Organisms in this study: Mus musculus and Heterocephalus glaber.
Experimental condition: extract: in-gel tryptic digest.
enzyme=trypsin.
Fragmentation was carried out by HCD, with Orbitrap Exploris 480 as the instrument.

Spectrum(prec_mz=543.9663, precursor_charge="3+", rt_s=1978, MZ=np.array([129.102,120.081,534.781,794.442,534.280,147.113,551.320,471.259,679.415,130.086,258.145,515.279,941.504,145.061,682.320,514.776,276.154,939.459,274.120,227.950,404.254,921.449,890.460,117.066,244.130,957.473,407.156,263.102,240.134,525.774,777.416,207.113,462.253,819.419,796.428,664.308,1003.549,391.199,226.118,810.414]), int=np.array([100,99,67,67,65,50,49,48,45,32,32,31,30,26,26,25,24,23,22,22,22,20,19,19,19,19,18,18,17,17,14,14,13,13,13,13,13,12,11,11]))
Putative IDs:
1. NQSVVVLASVDQDKK [very likely, 90%]
Formula: C69H120N20O25
Matched intensity: 25%
Backbone bonds with an ion: 4 of 14
Organism: Heterocephalus glaber
Order taken from the database: N1-V6, S9-K14
Fragment ions: 147.113 is y1 +K | 819.419 is y7 | 890.460 is y8 +A | 1003.549 is y9 +L | 129.102 is y1-H2O | 130.086 is y1-NH3 | 794.442 is b8-NH3